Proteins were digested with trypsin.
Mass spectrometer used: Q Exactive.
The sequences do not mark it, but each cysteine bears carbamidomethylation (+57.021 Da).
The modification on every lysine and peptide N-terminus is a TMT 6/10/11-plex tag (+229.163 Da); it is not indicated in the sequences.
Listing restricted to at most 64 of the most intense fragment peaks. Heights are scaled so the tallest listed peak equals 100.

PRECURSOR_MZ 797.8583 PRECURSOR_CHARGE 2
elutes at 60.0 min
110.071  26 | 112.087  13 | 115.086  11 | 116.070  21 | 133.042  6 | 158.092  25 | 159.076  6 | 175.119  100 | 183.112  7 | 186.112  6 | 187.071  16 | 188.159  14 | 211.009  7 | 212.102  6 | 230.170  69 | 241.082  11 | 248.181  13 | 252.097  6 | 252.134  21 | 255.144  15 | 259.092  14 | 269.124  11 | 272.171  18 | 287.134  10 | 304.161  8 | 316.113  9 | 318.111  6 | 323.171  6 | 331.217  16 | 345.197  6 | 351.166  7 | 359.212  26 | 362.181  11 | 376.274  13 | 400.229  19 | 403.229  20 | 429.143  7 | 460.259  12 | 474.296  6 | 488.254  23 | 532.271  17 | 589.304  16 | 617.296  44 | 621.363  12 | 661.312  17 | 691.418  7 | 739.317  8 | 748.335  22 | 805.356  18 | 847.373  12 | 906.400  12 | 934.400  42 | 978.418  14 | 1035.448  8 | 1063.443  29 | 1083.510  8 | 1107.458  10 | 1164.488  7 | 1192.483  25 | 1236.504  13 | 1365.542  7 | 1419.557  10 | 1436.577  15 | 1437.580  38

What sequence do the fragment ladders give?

The 2+ precursor ion, m/z 797.8583, has neutral mass 1593.702 Da.

Stepping through the y ions from the C-terminus, beginning from water plus a proton (19.018):
y1 175.119: +156.101 = R
y2 304.161: +129.042 = E
y3 403.229: +99.068 = V
y4 532.271: +129.042 = E
y5 661.312: +129.041 = E
y(n) 1107.458: +446.146 = a gap, left open
y(n) 1236.504: +129.046 = E
Remaining mass between the last y ion and MH+: 358.21 = E with the terminal +229.16

b ladder, read from the N-terminal end, beginning with a proton (1.007):
b1 359.212: +358.205 = E with the terminal +229.16
b2 488.254: +129.042 = E
b(n) 805.356: +317.102 = a mass that would fit M + W
b(n) 934.400: +129.044 = E
b(n) 1063.443: +129.043 = E
b(n) 1192.483: +129.040 = E
Interval from the last b ion to the full peptide (MH+ less H2O): 384.22 = a gap, left open

Result: EE<317.102>EEEVER, incomplete where a mass is shown.

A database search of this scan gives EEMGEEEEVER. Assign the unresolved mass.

Gap 317.102 -> MGE (317.105)
Calculated mass 1593.703 Da; observed 1593.702 Da.

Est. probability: 90%
Could also be: EEMEGEEEVER (prob. 5%)
Interpreted peaks (best match): 175.12 (y1); 304.16 (y2); 403.23 (y3); 532.27 (y4); 661.31 (y5); 1107.46 (y9); 1236.50 (y10); 359.21 (b1); 488.25 (b2); 805.36 (b5); 934.40 (b6); 1063.44 (b7); 1192.48 (b8); 158.09 (y1-NH3); 287.13 (y2-NH3); 331.22 (a1); 460.26 (a2); 906.40 (a6); 1035.45 (a7); 1164.49 (a8); 316.11 (internal GEE); 318.11 (internal EMG); 112.09 (imm R-NH3); 230.17 (whole tag)